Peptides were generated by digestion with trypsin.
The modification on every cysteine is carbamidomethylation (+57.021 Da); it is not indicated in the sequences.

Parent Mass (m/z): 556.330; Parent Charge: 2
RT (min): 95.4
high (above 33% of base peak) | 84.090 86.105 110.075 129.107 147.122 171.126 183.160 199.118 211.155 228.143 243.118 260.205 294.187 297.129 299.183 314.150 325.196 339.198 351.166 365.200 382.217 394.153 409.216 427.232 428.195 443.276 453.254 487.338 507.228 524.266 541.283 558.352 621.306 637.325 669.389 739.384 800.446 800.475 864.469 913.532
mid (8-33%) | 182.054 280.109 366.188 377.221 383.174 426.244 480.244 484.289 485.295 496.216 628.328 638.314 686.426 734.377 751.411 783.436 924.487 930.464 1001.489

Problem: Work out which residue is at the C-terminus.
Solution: That is lysine (K).

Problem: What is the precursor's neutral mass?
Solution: 1110.645 Da [(m/z − 1.00728) × 2].

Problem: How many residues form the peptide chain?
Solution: Residue count: 10.

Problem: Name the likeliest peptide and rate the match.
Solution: TPLNQANILK (prob. 0.99)

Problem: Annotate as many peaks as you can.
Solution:
b3-H2O 294.19
b4-NH3 409.22
b4 426.24
y4 487.34
y5 558.35
y6-NH3 669.39
y6 686.43
b7 739.38
y7-NH3 783.44
y7 800.48
y8 913.53

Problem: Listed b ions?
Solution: b4 and b7.

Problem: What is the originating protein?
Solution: S-adenosylmethionine:tRNA ribosyltransferase-isomerase (queA, A0AAW8XB53, Helicobacter pylori), residues 139 to 148.

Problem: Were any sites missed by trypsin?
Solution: No missed sites.

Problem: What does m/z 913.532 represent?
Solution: m/z 913.532 is assigned as y8, that is, the last 8 residues (LNQANILK), charge 1+.